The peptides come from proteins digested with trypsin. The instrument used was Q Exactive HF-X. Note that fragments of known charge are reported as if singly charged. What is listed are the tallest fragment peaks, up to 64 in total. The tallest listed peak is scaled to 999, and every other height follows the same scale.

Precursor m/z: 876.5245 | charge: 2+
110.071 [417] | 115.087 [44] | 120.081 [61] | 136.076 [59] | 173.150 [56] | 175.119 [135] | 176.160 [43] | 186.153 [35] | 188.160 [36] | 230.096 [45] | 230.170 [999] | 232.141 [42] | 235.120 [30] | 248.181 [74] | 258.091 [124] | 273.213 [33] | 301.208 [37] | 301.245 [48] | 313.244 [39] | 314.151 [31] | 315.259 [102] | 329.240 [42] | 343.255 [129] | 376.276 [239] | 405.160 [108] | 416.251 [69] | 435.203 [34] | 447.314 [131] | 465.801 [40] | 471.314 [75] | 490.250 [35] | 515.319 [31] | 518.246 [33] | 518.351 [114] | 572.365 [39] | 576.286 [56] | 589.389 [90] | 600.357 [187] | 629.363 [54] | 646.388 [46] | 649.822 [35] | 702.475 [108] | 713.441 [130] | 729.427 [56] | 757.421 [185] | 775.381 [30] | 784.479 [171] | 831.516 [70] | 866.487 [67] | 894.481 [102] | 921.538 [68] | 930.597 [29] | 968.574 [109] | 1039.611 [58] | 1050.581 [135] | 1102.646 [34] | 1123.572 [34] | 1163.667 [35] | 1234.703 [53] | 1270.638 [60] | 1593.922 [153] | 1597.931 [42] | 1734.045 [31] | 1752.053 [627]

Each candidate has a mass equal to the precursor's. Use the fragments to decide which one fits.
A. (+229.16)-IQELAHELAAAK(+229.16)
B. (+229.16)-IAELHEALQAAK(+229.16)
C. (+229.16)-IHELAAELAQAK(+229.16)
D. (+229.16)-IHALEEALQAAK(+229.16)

A, i.e. (+229.16)-IQELAHELAAAK(+229.16). How many b and y ions does each candidate match? 17 for A, 5 for B, 3 for C and 5 for D.

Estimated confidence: 99%
Fragment ions:
  376.276 y1 +K(+229.16)
  447.314 y2 +A
  518.351 y3 +A
  589.389 y4 +A
  702.475 y5 +L
  831.516 y6 +E
  968.574 y7 +H
  1039.611 y8 +A
  343.255 b1 +(+229.16)-I
  471.314 b2 +Q
  600.357 b3 +E
  713.441 b4 +L
  784.479 b5 +A
  921.538 b6 +H
  1050.581 b7 +E
  1163.667 b8 +L
  1234.703 b9 +A
  315.259 a1
  572.365 a3
  1752.053 parent
  110.071 immonium H
  230.170 intact tag